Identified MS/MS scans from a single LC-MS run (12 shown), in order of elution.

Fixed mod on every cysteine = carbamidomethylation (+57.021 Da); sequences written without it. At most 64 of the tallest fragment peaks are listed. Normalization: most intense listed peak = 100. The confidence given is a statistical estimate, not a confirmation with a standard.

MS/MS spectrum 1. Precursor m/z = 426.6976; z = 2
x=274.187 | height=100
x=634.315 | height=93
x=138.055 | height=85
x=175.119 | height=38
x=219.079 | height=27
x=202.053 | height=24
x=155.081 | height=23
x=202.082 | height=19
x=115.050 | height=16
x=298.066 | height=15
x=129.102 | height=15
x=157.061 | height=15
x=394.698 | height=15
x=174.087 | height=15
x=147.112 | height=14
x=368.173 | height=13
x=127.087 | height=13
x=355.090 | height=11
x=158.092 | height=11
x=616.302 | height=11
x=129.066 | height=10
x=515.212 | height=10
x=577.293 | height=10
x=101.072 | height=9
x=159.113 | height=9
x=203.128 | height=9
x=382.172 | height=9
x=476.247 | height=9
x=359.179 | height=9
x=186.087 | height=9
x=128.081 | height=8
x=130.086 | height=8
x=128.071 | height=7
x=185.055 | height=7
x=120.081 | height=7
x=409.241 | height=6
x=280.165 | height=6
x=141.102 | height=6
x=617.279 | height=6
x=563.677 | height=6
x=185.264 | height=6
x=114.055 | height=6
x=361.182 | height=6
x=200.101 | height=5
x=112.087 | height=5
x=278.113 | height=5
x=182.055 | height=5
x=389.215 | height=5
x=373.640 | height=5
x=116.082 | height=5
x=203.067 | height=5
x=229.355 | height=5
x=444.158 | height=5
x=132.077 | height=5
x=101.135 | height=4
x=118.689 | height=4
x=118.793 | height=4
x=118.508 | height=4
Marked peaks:
274.187 → y2
634.315 → y6
175.119 → y1
219.079 → b2
155.081 → b2-CH4SO
394.698 → p-CH4SO++
158.092 → y1-NH3
616.302 → y6-H2O
515.212 → b6-CH4SO
577.293 → y5
382.172 → y7-H2O++
476.247 → y4
112.087 → imm R-NH3
389.215 → y3
Candidates:
  AM[Oxidation]GTSDVR, probability 0.99
Formula: C32H57N11O14S | Explained intensity: 44% | Backbone bonds with an ion: 6 of 7 | Organism: Marchantia polymorpha | Precursor neutral mass: 851.381 Da | Order not shown by the fragments: A1-M2

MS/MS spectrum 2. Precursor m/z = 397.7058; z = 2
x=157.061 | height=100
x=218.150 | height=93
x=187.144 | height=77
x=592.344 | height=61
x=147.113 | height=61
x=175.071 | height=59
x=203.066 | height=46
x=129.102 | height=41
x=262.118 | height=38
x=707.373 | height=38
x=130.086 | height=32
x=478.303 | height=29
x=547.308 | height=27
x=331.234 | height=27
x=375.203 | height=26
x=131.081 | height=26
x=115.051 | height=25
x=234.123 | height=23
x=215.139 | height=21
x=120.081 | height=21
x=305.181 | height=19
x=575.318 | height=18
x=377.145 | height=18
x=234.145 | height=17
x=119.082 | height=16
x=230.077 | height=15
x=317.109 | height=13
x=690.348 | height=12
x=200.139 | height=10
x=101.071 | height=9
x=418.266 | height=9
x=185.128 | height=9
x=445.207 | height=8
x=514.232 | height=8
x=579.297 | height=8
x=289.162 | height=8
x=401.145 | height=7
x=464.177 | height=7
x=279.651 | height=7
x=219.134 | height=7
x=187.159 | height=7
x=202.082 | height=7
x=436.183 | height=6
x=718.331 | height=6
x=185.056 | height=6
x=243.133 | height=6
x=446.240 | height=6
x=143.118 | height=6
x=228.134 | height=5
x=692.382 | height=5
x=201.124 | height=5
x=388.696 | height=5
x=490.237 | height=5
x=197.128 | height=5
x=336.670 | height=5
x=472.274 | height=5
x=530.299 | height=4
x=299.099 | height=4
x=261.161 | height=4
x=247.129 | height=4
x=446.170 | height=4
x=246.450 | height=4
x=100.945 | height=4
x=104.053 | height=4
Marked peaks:
218.150 → y2
592.344 → y5
147.113 → y1
175.071 → a2
203.066 → b2
129.102 → y1-H2O
262.118 → NF internal
707.373 → y6
130.086 → y1-NH3
478.303 → y4
331.234 → y3
375.203 → NFI internal
234.123 → NF-CO internal
120.081 → imm F
575.318 → y5-NH3
377.145 → DNF internal
230.077 → DN internal
317.109 → b3
690.348 → y6-NH3
200.139 → y2-H2O
185.128 → IA internal
464.177 → b4
202.082 → DN-CO internal
436.183 → a4
185.056 → b2-H2O
446.240 → NFIA internal
201.124 → y2-NH3
388.696 → p-H2O++
299.099 → b3-H2O
261.161 → FI internal
446.170 → b4-H2O
Candidates:
  SDNFIAK, probability 0.99
Formula: C35H55N9O12 | Explained intensity: 61% | Backbone bonds with an ion: 6 of 6 | Organism: Marchantia polymorpha | Precursor neutral mass: 793.397 Da | Order not shown by the fragments: none

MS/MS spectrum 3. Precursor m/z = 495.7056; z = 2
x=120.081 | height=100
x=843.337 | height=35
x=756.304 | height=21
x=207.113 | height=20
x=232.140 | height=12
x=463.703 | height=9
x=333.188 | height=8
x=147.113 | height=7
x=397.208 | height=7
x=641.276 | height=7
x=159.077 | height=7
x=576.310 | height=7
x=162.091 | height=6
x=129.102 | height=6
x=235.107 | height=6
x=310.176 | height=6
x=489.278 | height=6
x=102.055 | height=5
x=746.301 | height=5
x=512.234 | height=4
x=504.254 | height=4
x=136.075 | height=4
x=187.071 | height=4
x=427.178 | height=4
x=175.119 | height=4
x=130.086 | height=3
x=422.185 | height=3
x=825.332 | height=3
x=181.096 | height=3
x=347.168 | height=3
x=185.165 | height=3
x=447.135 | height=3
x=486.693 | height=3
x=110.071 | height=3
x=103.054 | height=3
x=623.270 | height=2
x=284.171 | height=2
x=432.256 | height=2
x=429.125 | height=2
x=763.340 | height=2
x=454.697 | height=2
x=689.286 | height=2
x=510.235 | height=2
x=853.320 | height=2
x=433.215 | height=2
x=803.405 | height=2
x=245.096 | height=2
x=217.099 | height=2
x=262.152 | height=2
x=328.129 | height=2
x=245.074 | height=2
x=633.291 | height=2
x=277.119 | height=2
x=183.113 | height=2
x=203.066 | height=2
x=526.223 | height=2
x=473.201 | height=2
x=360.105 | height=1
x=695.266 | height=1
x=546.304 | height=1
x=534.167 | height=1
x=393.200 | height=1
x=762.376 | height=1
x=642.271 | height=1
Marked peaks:
120.081 → imm F
843.337 → y7
756.304 → y6
207.113 → a2
147.113 → y1
397.208 → y3
641.276 → y5
129.102 → y1-H2O
235.107 → b2
310.176 → y2
102.055 → imm E
512.234 → y4
136.075 → imm Y
130.086 → y1-NH3
825.332 → y7-H2O
447.135 → SDED internal
623.270 → y5-H2O
217.099 → b2-H2O
203.066 → SD internal
360.105 → DED internal
Candidates:
  FSDEDSYK, probability 0.99
Formula: C43H59N9O18 | Explained intensity: 64% | Backbone bonds with an ion: 7 of 7 | Organism: Marchantia polymorpha | Precursor neutral mass: 989.397 Da | Order not shown by the fragments: none

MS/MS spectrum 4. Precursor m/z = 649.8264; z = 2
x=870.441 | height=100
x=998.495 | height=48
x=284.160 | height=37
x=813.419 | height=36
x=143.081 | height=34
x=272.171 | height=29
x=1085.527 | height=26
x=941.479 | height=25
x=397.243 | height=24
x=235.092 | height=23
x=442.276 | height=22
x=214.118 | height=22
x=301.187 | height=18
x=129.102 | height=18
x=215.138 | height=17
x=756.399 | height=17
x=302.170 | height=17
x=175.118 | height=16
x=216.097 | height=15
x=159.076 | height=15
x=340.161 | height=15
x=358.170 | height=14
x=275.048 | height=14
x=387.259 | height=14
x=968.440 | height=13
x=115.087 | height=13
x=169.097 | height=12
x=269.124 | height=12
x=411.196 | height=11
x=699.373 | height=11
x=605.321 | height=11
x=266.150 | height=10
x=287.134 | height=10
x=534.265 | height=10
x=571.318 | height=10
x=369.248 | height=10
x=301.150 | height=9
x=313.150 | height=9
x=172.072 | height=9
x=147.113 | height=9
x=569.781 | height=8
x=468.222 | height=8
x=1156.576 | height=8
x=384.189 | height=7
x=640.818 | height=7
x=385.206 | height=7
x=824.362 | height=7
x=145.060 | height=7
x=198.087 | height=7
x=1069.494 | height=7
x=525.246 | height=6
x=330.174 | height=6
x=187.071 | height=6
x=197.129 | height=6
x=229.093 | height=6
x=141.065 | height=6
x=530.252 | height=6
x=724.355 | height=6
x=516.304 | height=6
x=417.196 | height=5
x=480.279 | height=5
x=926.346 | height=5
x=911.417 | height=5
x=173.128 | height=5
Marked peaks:
870.441 → y10
998.495 → y12
813.419 → y9
143.081 → b2
272.171 → y2
1085.527 → y13
941.479 → y11
442.276 → y4
214.118 → b3
756.399 → y8
175.118 → y1
216.097 → ASG internal
159.076 → AS internal
340.161 → b5-H2O
358.170 → b5
115.087 → a2
411.196 → b6-H2O
699.373 → y7
287.134 → AASG internal
534.265 → y13-H2O++
571.318 → y5
301.150 → b4
172.072 → GGG internal
569.781 → y14-H2O++
468.222 → b7-H2O
1156.576 → y14
640.818 → p-H2O++
145.060 → SG internal
198.087 → ASG-H2O internal
525.246 → b8-H2O
330.174 → a5
187.071 → EG internal
229.093 → GGGG internal
141.065 → AS-H2O internal
Candidates:
  AAASGAGGGGAEGLPR, probability 0.99
Formula: C52H87N19O20 | Explained intensity: 63% | Backbone bonds with an ion: 12 of 15 | Precursor neutral mass: 1297.638 Da | Order not shown by the fragments: G10-A11, G13-L14

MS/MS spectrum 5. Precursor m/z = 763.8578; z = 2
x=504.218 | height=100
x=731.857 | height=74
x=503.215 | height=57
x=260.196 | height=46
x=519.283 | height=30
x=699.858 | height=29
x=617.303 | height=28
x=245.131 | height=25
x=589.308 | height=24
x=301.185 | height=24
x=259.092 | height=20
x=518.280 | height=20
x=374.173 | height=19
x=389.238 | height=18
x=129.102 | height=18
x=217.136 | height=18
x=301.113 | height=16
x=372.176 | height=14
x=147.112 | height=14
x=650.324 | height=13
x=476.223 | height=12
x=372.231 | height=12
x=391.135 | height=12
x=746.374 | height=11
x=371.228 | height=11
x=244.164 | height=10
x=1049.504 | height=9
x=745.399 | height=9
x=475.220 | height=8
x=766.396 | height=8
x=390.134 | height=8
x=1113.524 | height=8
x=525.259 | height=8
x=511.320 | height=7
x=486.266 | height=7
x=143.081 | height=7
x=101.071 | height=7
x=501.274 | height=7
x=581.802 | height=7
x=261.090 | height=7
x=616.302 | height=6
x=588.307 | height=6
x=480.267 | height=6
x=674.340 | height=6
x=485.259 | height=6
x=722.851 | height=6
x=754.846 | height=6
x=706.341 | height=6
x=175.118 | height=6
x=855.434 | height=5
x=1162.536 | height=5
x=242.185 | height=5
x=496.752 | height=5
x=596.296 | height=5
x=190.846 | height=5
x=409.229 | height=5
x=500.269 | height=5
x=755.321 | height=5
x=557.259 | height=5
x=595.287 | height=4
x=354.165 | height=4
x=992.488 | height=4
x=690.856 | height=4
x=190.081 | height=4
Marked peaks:
731.857 → p-CH4SO++
301.185 → y3
129.102 → y1-H2O
301.113 → b3
147.112 → y1
244.164 → y2
1113.524 → y10
525.259 → y10-CH4SO++
511.320 → y5
101.071 → imm Q
674.340 → y13-CH4SO++
754.846 → p-H2O++
706.341 → y13++
855.434 → y8-CH4SO
557.259 → y10++
992.488 → y9-CH4SO
Candidates:
  DGQIGHM[Oxidation]M[Oxidation]NPIGPK, probability 0.90
Formula: C63H103N19O21S2 | Explained intensity: 24% | Backbone bonds with an ion: 7 of 13 | Organism: Marchantia polymorpha | Precursor neutral mass: 1525.701 Da | Order not shown by the fragments: G2-Q3, G5-N9, P10-I11

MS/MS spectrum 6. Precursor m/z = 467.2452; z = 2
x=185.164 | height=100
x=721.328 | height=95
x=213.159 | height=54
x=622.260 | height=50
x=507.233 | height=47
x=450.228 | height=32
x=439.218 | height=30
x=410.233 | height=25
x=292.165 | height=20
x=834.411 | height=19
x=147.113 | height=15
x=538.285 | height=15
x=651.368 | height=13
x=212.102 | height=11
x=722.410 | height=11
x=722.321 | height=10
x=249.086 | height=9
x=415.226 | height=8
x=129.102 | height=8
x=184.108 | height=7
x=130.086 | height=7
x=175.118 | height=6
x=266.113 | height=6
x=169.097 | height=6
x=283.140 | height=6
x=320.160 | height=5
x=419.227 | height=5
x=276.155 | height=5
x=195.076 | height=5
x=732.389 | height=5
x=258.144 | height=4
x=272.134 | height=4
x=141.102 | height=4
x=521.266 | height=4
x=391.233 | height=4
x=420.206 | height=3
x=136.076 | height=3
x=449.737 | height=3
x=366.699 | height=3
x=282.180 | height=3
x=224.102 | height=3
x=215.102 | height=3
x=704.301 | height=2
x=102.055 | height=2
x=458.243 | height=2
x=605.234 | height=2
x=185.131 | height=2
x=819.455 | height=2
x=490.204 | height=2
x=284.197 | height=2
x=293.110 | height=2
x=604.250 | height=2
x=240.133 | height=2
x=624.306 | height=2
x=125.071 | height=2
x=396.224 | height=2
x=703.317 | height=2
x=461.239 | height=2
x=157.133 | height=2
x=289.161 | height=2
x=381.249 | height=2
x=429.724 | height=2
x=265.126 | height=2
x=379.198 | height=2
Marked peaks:
185.164 → a2
721.328 → y6
213.159 → b2
622.260 → y5
507.233 → y4
834.411 → y7
175.118 → y1
272.134 → y2-NH3
420.206 → y3
215.102 → VD internal
704.301 → y6-NH3
458.243 → p-H2O++
605.234 → y5-NH3
490.204 → y4-NH3
604.250 → y5-H2O
703.317 → y6-H2O
289.161 → y2
Candidates:
  VLVDSMNR, probability 0.99
Formula: C38H68N12O13S | Explained intensity: 55% | Backbone bonds with an ion: 7 of 7 | Precursor neutral mass: 932.476 Da | Order not shown by the fragments: none
Likely co-fragmented peptide: NPALVYEK/2 at m/z 467.26, with y1 147.113, b2 212.102, y2 276.155, b3 283.140, b4 396.224, y3 439.218, y4 538.285, y5 651.368, y6 722.410, y7 819.455

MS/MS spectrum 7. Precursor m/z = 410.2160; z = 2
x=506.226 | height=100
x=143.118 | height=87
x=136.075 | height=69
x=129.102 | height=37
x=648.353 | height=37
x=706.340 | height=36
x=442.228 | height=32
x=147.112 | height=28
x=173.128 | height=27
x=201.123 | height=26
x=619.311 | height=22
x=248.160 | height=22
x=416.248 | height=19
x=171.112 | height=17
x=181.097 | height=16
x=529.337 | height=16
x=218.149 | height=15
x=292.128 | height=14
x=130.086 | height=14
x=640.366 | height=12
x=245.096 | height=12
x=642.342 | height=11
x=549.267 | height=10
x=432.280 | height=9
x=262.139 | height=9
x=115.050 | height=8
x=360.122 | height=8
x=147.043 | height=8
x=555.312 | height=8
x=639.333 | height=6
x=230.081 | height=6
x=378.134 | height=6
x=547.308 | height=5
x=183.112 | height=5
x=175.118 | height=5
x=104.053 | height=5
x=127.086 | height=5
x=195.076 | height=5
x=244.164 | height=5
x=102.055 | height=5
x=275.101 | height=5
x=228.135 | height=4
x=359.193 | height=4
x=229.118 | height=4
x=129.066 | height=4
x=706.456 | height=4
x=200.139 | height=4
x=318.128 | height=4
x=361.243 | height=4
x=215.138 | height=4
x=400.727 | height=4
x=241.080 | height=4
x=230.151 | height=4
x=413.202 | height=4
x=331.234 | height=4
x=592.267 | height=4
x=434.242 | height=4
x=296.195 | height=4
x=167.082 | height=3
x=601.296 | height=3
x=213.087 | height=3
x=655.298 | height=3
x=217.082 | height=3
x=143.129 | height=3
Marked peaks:
506.226 → y4
129.102 → y1-H2O
706.340 → y6
442.228 → y4-CH4SO
147.112 → y1
173.128 → a2
201.123 → b2
619.311 → y5
130.086 → y1-NH3
642.342 → y6-CH4SO
262.139 → y2
360.122 → PM[Oxidation]D internal
555.312 → y5-CH4SO
183.112 → b2-H2O
104.053 → imm M
296.195 → b3-H2O
601.296 → y5-H2O
Candidates:
  ISIPM[Oxidation]DK, probability 0.98
Formula: C35H62N8O12S | Explained intensity: 43% | Backbone bonds with an ion: 5 of 6 | Precursor neutral mass: 818.417 Da | Order not shown by the fragments: P4-M5

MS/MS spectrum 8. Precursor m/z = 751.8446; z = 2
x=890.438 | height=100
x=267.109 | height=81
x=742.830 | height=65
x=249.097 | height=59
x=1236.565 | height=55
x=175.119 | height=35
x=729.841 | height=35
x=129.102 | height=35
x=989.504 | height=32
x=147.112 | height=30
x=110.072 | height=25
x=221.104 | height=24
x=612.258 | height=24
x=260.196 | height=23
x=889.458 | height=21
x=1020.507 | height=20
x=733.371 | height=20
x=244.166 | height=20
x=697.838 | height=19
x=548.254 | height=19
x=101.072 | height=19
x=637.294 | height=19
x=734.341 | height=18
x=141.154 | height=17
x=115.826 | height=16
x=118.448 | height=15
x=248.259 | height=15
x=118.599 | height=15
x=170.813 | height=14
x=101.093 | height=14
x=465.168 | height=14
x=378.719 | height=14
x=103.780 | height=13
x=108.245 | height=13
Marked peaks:
267.109 → b2
742.830 → p-H2O++
249.097 → b2-H2O
1236.565 → y11
129.102 → y1-H2O
147.112 → y1
110.072 → imm H
260.196 → y2
889.458 → y8
1020.507 → y9
101.072 → imm Q
465.168 → b4-H2O
Candidates:
  EHSEMSDEAVQLK, probability 0.90
Formula: C61H99N17O25S | Explained intensity: 47% | Backbone bonds with an ion: 5 of 12 | Precursor neutral mass: 1501.675 Da | Order not shown by the fragments: E1-H2, S3-E4, S6-Q11

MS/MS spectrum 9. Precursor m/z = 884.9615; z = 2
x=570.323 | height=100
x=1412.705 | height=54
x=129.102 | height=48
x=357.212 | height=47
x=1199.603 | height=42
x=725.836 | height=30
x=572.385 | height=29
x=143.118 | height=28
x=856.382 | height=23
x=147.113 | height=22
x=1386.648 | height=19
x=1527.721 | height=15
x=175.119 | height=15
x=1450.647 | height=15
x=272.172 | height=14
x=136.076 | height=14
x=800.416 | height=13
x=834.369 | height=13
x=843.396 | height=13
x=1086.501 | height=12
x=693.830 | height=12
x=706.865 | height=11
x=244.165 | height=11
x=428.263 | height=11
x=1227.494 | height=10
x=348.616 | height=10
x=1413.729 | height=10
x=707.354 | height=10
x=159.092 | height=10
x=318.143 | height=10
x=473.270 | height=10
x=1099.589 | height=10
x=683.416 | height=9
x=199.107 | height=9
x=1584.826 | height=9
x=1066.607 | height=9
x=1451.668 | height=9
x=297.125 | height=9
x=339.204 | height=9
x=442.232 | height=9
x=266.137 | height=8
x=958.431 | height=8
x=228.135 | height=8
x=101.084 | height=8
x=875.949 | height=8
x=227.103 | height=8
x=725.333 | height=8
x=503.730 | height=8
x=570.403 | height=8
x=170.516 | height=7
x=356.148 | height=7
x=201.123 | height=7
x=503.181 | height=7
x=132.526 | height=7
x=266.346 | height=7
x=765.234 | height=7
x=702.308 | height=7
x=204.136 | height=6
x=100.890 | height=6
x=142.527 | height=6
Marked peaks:
570.323 → y6
1412.705 → y14
129.102 → y1-H2O
357.212 → b3
1199.603 → b11
147.113 → y1
1527.721 → y15
1086.501 → b10
706.865 → y14++
473.270 → y5
1099.589 → y11
683.416 → y7
339.204 → b3-H2O
875.949 → p-H2O++
201.123 → y2-NH3
Candidates:
  KIDPESGMEVLPPTGAK, probability 0.90
Formula: C77H129N19O26S | Explained intensity: 45% | Backbone bonds with an ion: 7 of 16 | Organism: Marchantia polymorpha | Precursor neutral mass: 1767.908 Da | Order not shown by the fragments: K1-I2, P4-S6, G7-V10, P13-A16

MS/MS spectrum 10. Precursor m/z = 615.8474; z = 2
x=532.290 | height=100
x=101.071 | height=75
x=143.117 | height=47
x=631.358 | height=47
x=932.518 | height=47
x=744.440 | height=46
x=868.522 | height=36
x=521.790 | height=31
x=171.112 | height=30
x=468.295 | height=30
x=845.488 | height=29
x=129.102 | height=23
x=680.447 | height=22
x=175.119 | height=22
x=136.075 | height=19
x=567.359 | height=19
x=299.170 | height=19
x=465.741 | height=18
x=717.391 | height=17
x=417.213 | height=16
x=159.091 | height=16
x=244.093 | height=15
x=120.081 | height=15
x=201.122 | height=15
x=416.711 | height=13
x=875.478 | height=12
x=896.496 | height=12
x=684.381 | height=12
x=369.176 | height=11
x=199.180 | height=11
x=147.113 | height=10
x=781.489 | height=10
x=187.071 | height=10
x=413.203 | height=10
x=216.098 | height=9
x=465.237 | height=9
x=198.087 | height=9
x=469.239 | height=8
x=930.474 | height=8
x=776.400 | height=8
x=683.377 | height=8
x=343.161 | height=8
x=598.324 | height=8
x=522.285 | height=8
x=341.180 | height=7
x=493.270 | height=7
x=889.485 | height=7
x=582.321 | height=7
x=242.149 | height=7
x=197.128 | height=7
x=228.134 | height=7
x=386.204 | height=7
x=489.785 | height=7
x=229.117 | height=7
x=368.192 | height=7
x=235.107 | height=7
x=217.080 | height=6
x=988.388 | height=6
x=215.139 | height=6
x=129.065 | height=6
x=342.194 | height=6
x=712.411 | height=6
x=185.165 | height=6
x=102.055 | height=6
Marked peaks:
532.290 → y4
101.071 → imm Q
143.117 → a2
631.358 → y5
932.518 → y8
744.440 → y6
868.522 → y8-CH4SO
521.790 → y9-H2O++
171.112 → b2
845.488 → y7
680.447 → y6-CH4SO
175.119 → y1
567.359 → y5-CH4SO
299.170 → b3
369.176 → b4-NH3
781.489 → y7-CH4SO
216.098 → QS internal
198.087 → QS-H2O internal
469.239 → b5-H2O
522.285 → y9-NH3++
582.321 → b6-H2O
242.149 → LQ internal
197.128 → VP internal
386.204 → b4
368.192 → b4-H2O
215.139 → TL internal
Candidates:
  GLQSTLVPM[Oxidation]LR, probability 0.99
Formula: C53H95N15O16S | Explained intensity: 62% | Backbone bonds with an ion: 7 of 10 | Organism: Marchantia polymorpha | Precursor neutral mass: 1229.680 Da | Order not shown by the fragments: G1-L2, P8-L10

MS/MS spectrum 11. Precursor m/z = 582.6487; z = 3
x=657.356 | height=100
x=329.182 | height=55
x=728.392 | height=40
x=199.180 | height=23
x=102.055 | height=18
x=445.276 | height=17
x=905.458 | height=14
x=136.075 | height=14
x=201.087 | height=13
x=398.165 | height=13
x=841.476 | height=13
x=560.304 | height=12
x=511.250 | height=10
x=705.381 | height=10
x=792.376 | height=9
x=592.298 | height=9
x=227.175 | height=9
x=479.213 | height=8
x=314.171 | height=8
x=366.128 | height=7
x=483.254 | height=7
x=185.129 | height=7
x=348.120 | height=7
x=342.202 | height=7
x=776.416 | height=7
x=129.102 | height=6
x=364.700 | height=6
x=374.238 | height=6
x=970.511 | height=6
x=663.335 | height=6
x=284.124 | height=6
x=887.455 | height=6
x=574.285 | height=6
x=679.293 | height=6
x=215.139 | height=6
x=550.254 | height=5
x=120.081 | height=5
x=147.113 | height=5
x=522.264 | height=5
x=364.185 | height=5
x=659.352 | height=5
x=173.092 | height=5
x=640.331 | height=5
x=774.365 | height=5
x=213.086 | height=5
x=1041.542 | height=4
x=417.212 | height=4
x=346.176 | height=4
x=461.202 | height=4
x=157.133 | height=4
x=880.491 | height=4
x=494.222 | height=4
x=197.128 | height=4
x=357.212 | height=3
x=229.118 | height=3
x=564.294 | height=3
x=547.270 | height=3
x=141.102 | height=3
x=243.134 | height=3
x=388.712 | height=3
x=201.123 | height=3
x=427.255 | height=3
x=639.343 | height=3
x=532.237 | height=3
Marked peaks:
657.356 → y6
329.182 → y6++
728.392 → y7
199.180 → a2
102.055 → imm E
445.276 → y4
905.458 → b8
136.075 → imm Y
201.087 → AE internal
398.165 → PDAN internal
841.476 → y8
560.304 → y5
511.250 → PDANL internal
705.381 → b6
592.298 → b5
227.175 → b2
479.213 → LDSY internal
314.171 → LAE internal
366.128 → DSY internal
185.129 → LA internal
348.120 → DSY-H2O internal
342.202 → b3
776.416 → b7
129.102 → y1-H2O
364.700 → y7++
374.238 → y3
970.511 → y9
284.124 → APD internal
887.455 → b8-H2O
574.285 → b5-H2O
215.139 → EI-CO internal
147.113 → y1
364.185 → SYL internal
659.352 → y12++
173.092 → AE-CO internal
640.331 → y6-NH3
213.086 → PD internal
346.176 → SYL-H2O internal
157.133 → LA-CO internal
357.212 → y3-NH3
229.118 → LD internal
243.134 → EI internal
201.123 → LD-CO internal
427.255 → LAEI internal
639.343 → y6-H2O
Candidates:
  LLDSYLAEIAPDANLK, probability 0.99
Formula: C79H128N18O26 | Explained intensity: 86% | Backbone bonds with an ion: 13 of 15 | Precursor neutral mass: 1744.924 Da | Order not shown by the fragments: N14-L15

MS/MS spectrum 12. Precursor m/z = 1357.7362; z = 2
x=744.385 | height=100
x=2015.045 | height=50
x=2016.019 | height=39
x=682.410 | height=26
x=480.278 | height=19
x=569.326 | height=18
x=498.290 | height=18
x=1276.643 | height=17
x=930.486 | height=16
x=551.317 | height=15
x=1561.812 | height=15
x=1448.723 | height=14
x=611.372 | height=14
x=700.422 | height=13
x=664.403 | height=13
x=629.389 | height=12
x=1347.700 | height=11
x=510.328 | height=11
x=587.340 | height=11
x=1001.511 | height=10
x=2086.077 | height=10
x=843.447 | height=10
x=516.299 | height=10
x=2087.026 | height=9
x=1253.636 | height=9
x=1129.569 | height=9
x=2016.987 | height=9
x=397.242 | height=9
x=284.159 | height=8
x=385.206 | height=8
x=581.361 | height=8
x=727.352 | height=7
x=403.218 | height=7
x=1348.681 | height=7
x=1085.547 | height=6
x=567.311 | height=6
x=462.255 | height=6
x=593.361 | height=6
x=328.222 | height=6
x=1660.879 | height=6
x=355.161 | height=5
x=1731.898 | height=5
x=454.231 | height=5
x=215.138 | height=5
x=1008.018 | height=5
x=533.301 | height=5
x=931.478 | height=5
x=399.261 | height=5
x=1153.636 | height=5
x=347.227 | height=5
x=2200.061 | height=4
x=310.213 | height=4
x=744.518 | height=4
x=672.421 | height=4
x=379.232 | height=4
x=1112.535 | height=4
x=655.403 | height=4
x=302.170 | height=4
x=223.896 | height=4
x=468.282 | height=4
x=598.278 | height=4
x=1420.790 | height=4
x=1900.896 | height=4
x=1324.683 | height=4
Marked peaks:
744.385 → y7
2015.045 → y20
682.410 → b7-H2O
498.290 → b5-H2O
1276.643 → y12
930.486 → y9
1561.812 → y15
1448.723 → y14
611.372 → b6-H2O
700.422 → b7
629.389 → b6
1347.700 → y13
1001.511 → y10
2086.077 → y21
843.447 → y8
516.299 → b5
1129.569 → y11
284.159 → b3-H2O
385.206 → b4-H2O
727.352 → y7-NH3
403.218 → b4
567.311 → PADAVL internal
462.255 → y4
328.222 → ITL internal
1660.879 → y16
355.161 → APAD internal
1731.898 → y17
454.231 → PADAV internal
215.138 → IT internal
1008.018 → y20++
533.301 → y5
399.261 → TLLA internal
1153.636 → b12
347.227 → y3
310.213 → ITL-H2O internal
672.421 → a7
1112.535 → y11-NH3
302.170 → b3
598.278 → PNADTV internal
1420.790 → b15-H2O
Candidates:
  TSITLLAPADAVLTAFQASVPNADTVK, probability 0.99
Formula: C121H200N30O40 | Explained intensity: 68% | Backbone bonds with an ion: 19 of 26 | Precursor neutral mass: 2713.458 Da | Order not shown by the fragments: T1-I3, P8-D10, P21-N22, T25-K27

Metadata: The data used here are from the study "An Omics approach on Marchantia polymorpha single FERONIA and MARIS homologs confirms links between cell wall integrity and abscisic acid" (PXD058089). Sample organism: Marchantia polymorpha. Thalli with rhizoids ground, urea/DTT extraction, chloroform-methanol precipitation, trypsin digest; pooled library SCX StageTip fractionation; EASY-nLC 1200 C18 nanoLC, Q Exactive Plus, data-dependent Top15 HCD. Conditions of this sample: run type: fraction series; material: thallus with rhizoids; pooled conditions: Tak-1, Tak-2, Mpfer-1, Mpmri-1; extract: strong cation exchange fractionation; fraction: SCX fraction 5. Proteins were proteolysed with trypsin. Run on Q Exactive Plus, fragmented with HCD.